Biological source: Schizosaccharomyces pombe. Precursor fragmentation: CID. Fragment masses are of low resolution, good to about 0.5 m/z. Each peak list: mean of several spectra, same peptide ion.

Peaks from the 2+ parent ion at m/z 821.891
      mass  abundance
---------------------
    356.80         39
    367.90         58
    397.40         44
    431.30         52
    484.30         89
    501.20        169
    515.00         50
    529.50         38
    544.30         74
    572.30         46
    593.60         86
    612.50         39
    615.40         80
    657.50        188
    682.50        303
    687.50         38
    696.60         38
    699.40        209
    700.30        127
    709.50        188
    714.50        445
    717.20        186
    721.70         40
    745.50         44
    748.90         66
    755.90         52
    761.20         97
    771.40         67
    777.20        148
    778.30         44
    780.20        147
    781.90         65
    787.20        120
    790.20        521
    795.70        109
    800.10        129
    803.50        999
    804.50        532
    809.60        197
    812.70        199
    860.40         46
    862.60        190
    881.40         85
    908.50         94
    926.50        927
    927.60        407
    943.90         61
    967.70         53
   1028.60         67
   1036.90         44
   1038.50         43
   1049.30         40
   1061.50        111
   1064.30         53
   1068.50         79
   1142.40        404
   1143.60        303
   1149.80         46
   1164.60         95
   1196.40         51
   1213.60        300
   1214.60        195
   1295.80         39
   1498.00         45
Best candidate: NTDVASEPDVAM[Oxidation]LHK (near certain)
Modifications: oxidation on M12; Elemental formula: C68H111N19O26S; Share of listed intensity explained: 43%; Backbone bonds with an ion: 6 of 14
Annotation:
- 397.40: y3
- 544.30: y4
- 615.40: y5
- 926.50: y8
- 1142.40: y10
- 1213.60: y11
- 501.20: b5
- 717.20: b7
- 1028.60: b10
- 908.50: y8-H2O
- 1038.50: y9-NH3
- 484.30: b5-NH3
- 699.40: b7-H2O
- 714.50: y6 or y13^2
- 812.70: parent-H2O^2
- 927.60: y8 iso1
- 1143.60: y10 iso1
- 1214.60: y11 iso1